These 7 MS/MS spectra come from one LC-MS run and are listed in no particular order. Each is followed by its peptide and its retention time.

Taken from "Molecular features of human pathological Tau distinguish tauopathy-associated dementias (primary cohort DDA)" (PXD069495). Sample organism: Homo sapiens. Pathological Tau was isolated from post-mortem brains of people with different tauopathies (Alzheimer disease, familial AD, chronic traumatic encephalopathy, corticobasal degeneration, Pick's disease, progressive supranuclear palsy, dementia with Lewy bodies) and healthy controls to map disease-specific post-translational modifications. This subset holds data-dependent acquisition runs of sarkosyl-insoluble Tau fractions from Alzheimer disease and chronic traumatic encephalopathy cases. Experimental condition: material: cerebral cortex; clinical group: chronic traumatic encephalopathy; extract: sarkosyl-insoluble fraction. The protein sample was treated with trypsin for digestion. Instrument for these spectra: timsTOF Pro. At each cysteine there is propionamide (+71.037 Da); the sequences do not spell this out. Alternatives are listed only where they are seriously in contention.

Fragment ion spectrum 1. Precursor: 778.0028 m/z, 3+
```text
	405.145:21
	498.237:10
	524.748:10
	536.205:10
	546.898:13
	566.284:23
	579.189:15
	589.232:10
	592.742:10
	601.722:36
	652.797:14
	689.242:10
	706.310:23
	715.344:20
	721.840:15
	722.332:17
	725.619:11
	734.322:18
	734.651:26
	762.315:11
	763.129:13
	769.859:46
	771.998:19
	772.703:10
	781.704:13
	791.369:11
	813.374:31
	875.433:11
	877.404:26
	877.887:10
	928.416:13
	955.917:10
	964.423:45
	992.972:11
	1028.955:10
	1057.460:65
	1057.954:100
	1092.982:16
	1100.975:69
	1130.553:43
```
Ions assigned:
875.433: y7
1130.553: y10 +PGT
652.797: y11++ +C
769.859: y13++ +PH
813.374: y14++ +S
877.404: y15++ +Q
964.423: y16++ +C
1028.955: y17++ +E
1057.460: y18++ +G
1100.975: y19++ +S
734.322: y19+++
405.145: b4
579.189: b5 +C
601.722: b10++
955.917: y16-NH3++
689.242: b6-H2O
771.998: parent-H2O+++
734.651: y19+++ M+1
1057.954: y18++ M+1
Peptide matches:
1. MSGECQSPHCPGTSAEFFFK (confidence 99%)
RT: 55.3 min

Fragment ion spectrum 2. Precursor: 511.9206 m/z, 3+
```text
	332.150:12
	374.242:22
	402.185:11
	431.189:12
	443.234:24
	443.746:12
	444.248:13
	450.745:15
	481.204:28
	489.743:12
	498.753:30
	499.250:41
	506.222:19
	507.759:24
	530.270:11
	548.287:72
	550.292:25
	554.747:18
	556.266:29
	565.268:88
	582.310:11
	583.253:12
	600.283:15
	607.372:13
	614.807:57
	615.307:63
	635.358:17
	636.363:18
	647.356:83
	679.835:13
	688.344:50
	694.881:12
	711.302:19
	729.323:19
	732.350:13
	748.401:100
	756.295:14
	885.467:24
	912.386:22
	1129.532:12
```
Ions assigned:
374.242: y4
548.287: y5 +C
647.356: y6 +V
748.401: y7 +T
885.467: y8 +H
443.234: y8++
507.759: y9++ +E
1129.532: y10 +D
565.268: y10++
614.807: y11++ +V
688.344: y12++ +F
498.753: y9-H2O++
499.250: y9-NH3++
556.266: y10-H2O++
679.835: y12-NH3++
481.204: internal VDEH
615.307: y11++ M+1
Peptide matches:
1. ASFVDEHTVCGVAK (confidence 99%)
RT: 38.0 min

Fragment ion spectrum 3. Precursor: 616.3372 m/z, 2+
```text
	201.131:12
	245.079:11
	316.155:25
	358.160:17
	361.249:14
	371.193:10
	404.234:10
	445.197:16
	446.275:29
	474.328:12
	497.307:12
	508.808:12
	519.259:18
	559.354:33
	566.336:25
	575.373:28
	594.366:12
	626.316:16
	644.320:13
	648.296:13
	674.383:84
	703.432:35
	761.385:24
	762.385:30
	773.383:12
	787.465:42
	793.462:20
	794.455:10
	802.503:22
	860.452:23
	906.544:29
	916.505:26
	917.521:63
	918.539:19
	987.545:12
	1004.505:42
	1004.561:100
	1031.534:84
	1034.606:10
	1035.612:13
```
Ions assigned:
446.275: y4
559.354: y5 +L
674.383: y6 +D
787.465: y7 +I
916.505: y8 +E
1031.534: y9 +D
316.155: b3 +SLD
445.197: b4 +E
358.160: internal LDE
Peptide matches:
1. SLDEIDLSALR (confidence 99%)
RT: 70.2 min

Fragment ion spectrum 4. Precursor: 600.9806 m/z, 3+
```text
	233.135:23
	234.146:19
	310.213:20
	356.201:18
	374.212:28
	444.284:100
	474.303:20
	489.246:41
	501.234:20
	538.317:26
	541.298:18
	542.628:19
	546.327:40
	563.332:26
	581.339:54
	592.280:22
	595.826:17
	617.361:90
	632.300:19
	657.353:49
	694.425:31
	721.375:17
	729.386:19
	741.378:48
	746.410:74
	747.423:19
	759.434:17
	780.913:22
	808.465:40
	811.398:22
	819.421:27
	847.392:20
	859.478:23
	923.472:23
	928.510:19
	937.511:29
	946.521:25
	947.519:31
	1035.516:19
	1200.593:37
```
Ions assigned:
234.146: y2 +SK
444.284: y4 +PL
581.339: y5 +H
694.425: y6 +L
808.465: y7 +N
937.511: y8 +E
374.212: b3 +M(+15.99)LL
489.246: b4 +D
563.332: y5-H2O
1035.516: y9-NH3
310.213: b3-CH4SO
356.201: b3-H2O
233.135: a2
Peptide matches:
1. M(+15.99)LLDIFDENLHPLSK (confidence 99%)
RT: 83.4 min

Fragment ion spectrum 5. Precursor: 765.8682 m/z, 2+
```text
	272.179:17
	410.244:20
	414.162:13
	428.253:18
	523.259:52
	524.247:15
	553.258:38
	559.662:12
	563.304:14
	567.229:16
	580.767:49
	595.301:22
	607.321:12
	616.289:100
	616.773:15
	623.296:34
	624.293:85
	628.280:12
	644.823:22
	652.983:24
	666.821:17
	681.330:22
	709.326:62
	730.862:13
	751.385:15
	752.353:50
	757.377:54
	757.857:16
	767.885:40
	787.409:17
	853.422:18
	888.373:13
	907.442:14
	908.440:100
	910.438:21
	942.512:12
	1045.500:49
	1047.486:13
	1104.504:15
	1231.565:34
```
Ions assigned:
553.258: y4
624.293: y5 +A
752.353: y6 +Q
908.440: y8 +GV
1045.500: y9 +H
523.259: y9++
580.767: y10++ +D
1231.565: y11 +A
616.289: y11++
709.326: y12++ +W
623.296: b5
907.442: b8 +GVQ
272.179: a2
595.301: a5
Peptide matches:
1. LWADHGVQACFGR (confidence 99%)
RT: 47.7 min

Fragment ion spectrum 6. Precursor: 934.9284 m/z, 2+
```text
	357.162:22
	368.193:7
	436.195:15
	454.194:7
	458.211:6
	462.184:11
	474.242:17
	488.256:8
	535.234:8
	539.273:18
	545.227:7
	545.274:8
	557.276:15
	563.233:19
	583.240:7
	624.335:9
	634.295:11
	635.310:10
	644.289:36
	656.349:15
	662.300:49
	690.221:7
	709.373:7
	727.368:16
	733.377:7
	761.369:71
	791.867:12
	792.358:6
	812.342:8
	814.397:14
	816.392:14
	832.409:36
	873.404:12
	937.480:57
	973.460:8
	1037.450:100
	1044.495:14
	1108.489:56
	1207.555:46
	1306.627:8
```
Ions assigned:
436.195: y3 +CSR
583.240: y4 +M(+15.99)
812.342: y6 +QT
1037.450: y8 +PQ
1108.489: y9 +A
1207.555: y10 +V
1306.627: y11 +V
462.184: b3 +CIC
563.233: b4 +T
662.300: b5 +V
761.369: b6 +V
832.409: b7 +A
1044.495: y9-CH4SO
545.227: b4-H2O
644.289: b5-H2O
814.397: b7-H2O
535.234: a4
733.377: a6
474.242: internal CTVV
488.256: internal ICTV
Peptide matches:
1. CICTVVAPQQTM(+15.99)CSR (confidence 99%)
RT: 37.6 min

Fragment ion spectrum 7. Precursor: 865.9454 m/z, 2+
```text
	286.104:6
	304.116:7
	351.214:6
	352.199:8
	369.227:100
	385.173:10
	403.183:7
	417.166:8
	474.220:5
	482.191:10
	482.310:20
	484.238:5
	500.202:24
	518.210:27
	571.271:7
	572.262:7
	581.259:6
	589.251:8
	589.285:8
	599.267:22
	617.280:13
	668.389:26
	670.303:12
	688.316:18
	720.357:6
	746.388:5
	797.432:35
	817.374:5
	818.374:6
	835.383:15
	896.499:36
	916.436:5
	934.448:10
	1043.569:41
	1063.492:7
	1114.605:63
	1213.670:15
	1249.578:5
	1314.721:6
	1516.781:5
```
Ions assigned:
369.227: y3 +PPR
482.310: y4 +I
668.389: y5 +W
797.432: y6 +E
896.499: y7 +V
1043.569: y8 +F
1114.605: y9 +A
1213.670: y10 +V
1314.721: y11 +T
1516.781: y13 +SD
417.166: b4
518.210: b5 +T
617.280: b6 +V
688.316: b7 +A
835.383: b8 +F
934.448: b9 +V
1063.492: b10 +E
1249.578: b11 +W
351.214: y3-H2O
352.199: y3-NH3
500.202: b5-H2O
599.267: b6-H2O
670.303: b7-H2O
817.374: b8-H2O
916.436: b9-H2O
589.285: a6
286.104: internal SDT-H2O
304.116: internal SDT
403.183: internal VSDT
Peptide matches:
1. DVSDTVAFVEWIPPR (confidence 99%)
RT: 93.3 min